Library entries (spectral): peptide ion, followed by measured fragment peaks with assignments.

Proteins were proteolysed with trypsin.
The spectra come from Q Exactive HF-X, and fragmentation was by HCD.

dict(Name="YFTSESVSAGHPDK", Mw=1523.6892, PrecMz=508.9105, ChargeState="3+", ms2={102.057: (6, "immonium E"), 110.073: (26, "immonium H"), 120.083: (38, "immonium F"), 129.104: (19, "y1-H2O"), 130.088: (9, "y1-NH3"), 136.078: (100, "immonium Y"), 147.115: (20, "y1"), 157.136: 20, 161.094: (7, "int(TS-CO)"), 171.078: (7, "int(TS-H2O)"), 175.122: 11, 185.132: 7, 189.090: (10, "int(TS)"), 217.085: (18, "int(SE)"), 217.121: 27, 244.133: (7, "y2-H2O"), 245.080: 8, 247.111: 8, 262.143: (6, "y2"), 266.128: (10, "int(AGH)"), 267.113: 6, 283.148: (47, "a2"), 296.165: 7, 300.122: 6, 304.134: 16, 311.142: (10, "b2"), 312.182: 7, 314.175: 63, 332.128: 16, 342.690: 6, 353.160: (7, "int(SAGH)"), 356.178: (6, "y7++"), 359.124: 5, 359.197: (25, "y3"), 387.155: 6, 409.211: 8, 426.226: 27, 451.203: 10, 474.217: 9, 476.272: 9, 480.745: 22, 491.245: 6, 500.250: 21, 500.742: 13, 539.315: 30, 546.275: 11, 553.278: (11, "y5"), 607.794: (9, "y12++"), 624.319: (11, "y6"), 656.370: 6, 683.372: 6, 684.368: 18, 685.363: 17, 686.379: 25, 702.385: 10, 711.351: (36, "y7"), 751.408: 7, 773.407: 8, 810.423: (8, "y8"), 849.439: 7, 880.451: 6, 897.456: (13, "y9"), 1026.502: (5, "y10"), 1113.528: (5, "y11")})
Certainty: 99%

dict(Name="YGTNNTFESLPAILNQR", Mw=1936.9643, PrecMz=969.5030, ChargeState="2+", ms2={136.077: (6, "immonium Y"), 171.115: 5, 175.121: (23, "y1"), 186.090: 9, 187.146: 55, 215.142: 45, 229.097: 8, 241.085: 7, 243.136: 6, 244.169: 13, 259.095: 13, 297.123: 8, 300.158: 9, 300.921: 5, 315.134: 11, 316.117: 5, 326.175: 5, 344.186: 23, 377.183: 11, 386.167: 5, 392.160: 5, 417.226: (12, "y3"), 426.166: 9, 444.176: 5, 473.231: 11, 478.231: 21, 497.203: 9, 512.243: 6, 515.208: 5, 530.315: (24, "y4"), 533.203: (5, "b5-NH3"), 547.279: 7, 589.247: 5, 607.275: 28, 616.247: 8, 634.255: (8, "b6-NH3"), 640.300: 7, 643.407: 6, 658.311: 8, 706.345: 21, 711.336: 14, 729.351: 18, 810.411: 5, 811.489: (100, "y7"), 828.420: 7, 835.390: 21, 924.573: (15, "y8"), 960.979: 7, 982.459: 47, 1011.608: (31, "y9"), 1092.477: 5, 1093.490: 11, 1111.504: 92, 1140.650: (25, "y10"), 1210.573: 65, 1226.600: 7, 1281.611: 62, 1287.721: (26, "y11"), 1388.775: (13, "y12"), 1409.673: 13, 1466.693: 36, 1502.816: (6, "y13"), 1595.738: 15, 1724.791: 7})
Certainty: 99%

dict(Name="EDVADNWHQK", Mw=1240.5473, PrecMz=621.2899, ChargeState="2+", ms2={110.073: (50, "immonium H"), 112.052: 10, 120.082: 28, 127.089: 12, 129.104: (57, "y1-H2O"), 130.088: (23, "y1-NH3"), 136.064: 18, 136.077: 13, 143.120: (10, "int(VA-CO)"), 147.115: (33, "y1"), 159.079: 12, 171.115: (22, "int(VA)"), 173.130: 13, 175.122: 14, 185.167: 18, 187.111: 13, 198.506: 9, 199.074: 15, 201.126: 19, 217.086: (13, "a2"), 227.069: (29, "b2-H2O"), 240.140: 13, 245.080: (98, "b2"), 257.163: (11, "y2-H2O"), 258.147: (24, "y2-NH3"), 263.073: 11, 275.175: (16, "y2"), 280.136: 13, 282.123: 27, 298.144: 37, 300.940: 61, 326.139: (44, "b3-H2O"), 344.150: (31, "b3"), 364.122: 34, 397.171: (12, "b4-H2O"), 412.237: (19, "y3"), 414.200: (28, "y6++"), 417.642: 24, 417.706: 21, 418.542: 11, 449.716: (26, "y7++"), 471.660: 10, 499.254: (17, "y8++"), 525.233: 11, 556.771: (19, "y9++"), 570.292: 12, 573.026: 9, 598.318: (15, "y4"), 603.252: 14, 609.899: 10, 611.794: 22, 612.290: (57, "precursor-H2O++"), 647.353: 12, 712.360: (28, "y5"), 713.352: 14, 767.343: 11, 810.375: (10, "y6-NH3"), 827.395: (100, "y6"), 851.400: 11, 881.368: 12, 898.425: (82, "y7"), 915.425: 12, 960.533: 40, 967.419: (14, "b8")})
Certainty: 99%

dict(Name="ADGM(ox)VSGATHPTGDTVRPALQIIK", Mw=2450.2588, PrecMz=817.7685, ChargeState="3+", ms2={110.073: (9, "immonium H"), 120.082: 8, 129.104: (17, "y1-H2O"), 130.088: (12, "y1-NH3"), 147.115: (30, "y1"), 187.074: (7, "b2"), 205.067: (9, "int(GM(ox))"), 210.028: 13, 215.142: 6, 221.132: 12, 243.137: 7, 244.096: (22, "b3"), 249.128: 11, 260.200: (20, "y2"), 281.128: 6, 299.139: 11, 300.949: 6, 373.123: (9, "b4-H2O"), 391.131: (37, "b4"), 425.183: 6, 426.205: (11, "b5-CH4SO"), 439.107: 6, 462.205: (16, "a5"), 490.205: (13, "b5"), 553.280: 9, 569.878: (20, "y10++"), 582.293: 7, 654.704: 7, 682.320: 13, 689.991: 8, 734.414: 15, 736.743: (7, "y21+++"), 754.954: (67, "y14++"), 755.748: (20, "y22+++"), 755.948: 10, 769.423: 15, 787.496: 9, 790.440: 11, 796.437: (84, "precursor-CH4SO+++"), 800.390: 8, 808.428: 8, 811.769: (21, "precursor-H2O+++"), 823.484: (20, "y15++"), 824.472: 6, 832.407: 6, 849.110: 10, 874.002: (21, "y16++"), 908.493: 9, 909.533: (12, "y17++"), 910.005: 8, 917.464: 43, 938.039: (36, "y18++"), 943.407: (9, "b10"), 972.544: (8, "y19-H2O++"), 981.557: (100, "y19++"), 1008.016: 7, 1031.091: (31, "y20++"), 1040.014: (14, "b21++"), 1064.553: 8, 1096.561: (15, "b22++"), 1132.637: 13, 1133.620: 16, 1153.091: (8, "b23++"), 1508.901: (11, "y14")})
Certainty: 99%

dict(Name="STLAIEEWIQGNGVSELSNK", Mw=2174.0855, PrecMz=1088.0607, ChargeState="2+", ms2={120.083: 28, 129.104: (22, "y1-H2O"), 133.088: 31, 147.115: (11, "y1"), 159.094: (31, "immonium W"), 175.122: 13, 185.167: 11, 243.137: (11, "int(IE)"), 244.169: 23, 246.159: 14, 261.159: (20, "y2"), 284.164: (44, "b3-H2O"), 300.930: 14, 302.175: (43, "b3"), 320.128: 19, 348.192: (56, "y3"), 355.203: (23, "b4-H2O"), 359.245: 14, 372.181: (16, "int(IEE)"), 373.214: (100, "b4"), 445.175: (11, "int(EEW)"), 461.278: (38, "y4"), 468.290: (17, "b5-H2O"), 470.267: 28, 471.257: 11, 486.298: (24, "b5"), 502.254: 10, 558.260: (11, "int(IEEW)"), 590.324: (16, "y5"), 597.333: (16, "b6-H2O"), 615.344: (11, "b6"), 631.294: 12, 677.355: (51, "y6"), 726.375: (18, "b7-H2O"), 742.384: 12, 744.387: (27, "b7"), 776.428: (11, "y7"), 817.386: 11, 833.448: (47, "y8"), 879.482: 11, 894.448: 10, 912.456: (17, "b8-H2O"), 930.468: (29, "b8"), 936.501: 46, 948.476: 29, 949.492: 12, 1004.513: (14, "y10"), 1005.500: 96, 1043.556: (12, "b9"), 1044.561: 36, 1049.586: 10, 1090.548: 39, 1115.544: (20, "y11-NH3"), 1116.534: 56, 1132.569: (14, "y11"), 1133.562: 57, 1136.622: 13, 1246.646: 55, 1251.654: 16, 1356.711: 15, 1357.712: 17, 1432.732: 31, 1561.774: 17, 1690.825: 21})
Certainty: 99%